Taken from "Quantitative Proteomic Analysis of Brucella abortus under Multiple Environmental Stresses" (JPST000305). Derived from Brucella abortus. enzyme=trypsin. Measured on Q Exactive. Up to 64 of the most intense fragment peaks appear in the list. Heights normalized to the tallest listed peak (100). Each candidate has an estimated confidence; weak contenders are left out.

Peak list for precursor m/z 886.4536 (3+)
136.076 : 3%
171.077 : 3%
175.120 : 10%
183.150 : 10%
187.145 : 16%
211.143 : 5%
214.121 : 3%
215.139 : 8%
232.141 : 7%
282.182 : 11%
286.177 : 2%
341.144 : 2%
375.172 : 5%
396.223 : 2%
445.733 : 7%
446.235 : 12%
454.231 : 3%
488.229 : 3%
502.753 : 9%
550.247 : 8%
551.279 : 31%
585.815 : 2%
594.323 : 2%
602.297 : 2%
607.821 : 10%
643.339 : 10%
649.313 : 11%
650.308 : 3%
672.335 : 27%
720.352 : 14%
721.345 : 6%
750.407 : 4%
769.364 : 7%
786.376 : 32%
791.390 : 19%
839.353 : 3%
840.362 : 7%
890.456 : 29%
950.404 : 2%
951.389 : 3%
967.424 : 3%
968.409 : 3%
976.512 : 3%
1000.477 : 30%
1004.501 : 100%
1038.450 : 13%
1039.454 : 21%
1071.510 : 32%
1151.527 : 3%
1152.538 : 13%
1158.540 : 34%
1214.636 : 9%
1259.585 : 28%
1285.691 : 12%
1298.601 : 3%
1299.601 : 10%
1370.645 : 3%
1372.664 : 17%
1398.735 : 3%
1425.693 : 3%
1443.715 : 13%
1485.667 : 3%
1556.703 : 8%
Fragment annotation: 175.120 is y_1 | 446.235 is y_4 | 672.335 is y_6 | 786.376 is y_7 | 1000.477 is y_9 | 1071.510 is y_10 | 1158.540 is y_11 | 1259.585 is y_12 | 1372.664 is y_13 | 1443.715 is y_14 | 550.247 is b_5 | 649.313 is b_6 | 720.352 is b_7 | 791.390 is b_8 | 890.456 is b_9 | 445.733 is b_9^2+ | 1004.501 is b_10 | 502.753 is b_10^2+ | 551.279 is b_11^2+ | 1214.636 is b_12 | 607.821 is b_12^2+ | 1285.691 is b_13 | 643.339 is b_13^2+ | 750.407 is b_15^2+ | 1425.693 is y_14-H2O | 976.512 is a_10 | 183.150 is int(PL-CO) | 187.145 is int(LT-CO) | 211.143 is int(PL) | 214.121 is int(VN) | 215.139 is int(LT) | 282.182 is int(PLA) | 286.177 is int(ALT) | 341.144 is int(NPE) | 396.223 is int(NPLA)
Proposed sequence: (pyro)-QVAMHVAAVNPLALTSADVNPEAAER
Assignment confidence: 99%
Competing matches: -
PTMs: cyclisation to pyroglutamate on the N-terminus
Molecular formula: C114H185N33O38S
Precursor error: +4.2 ppm
Share of listed intensity explained: 80%
Bond coverage: 17 of 25
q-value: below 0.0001
From protein: Elongation factor Ts (tsf, Q57CX8)
Neutral mass: 2656.339 Da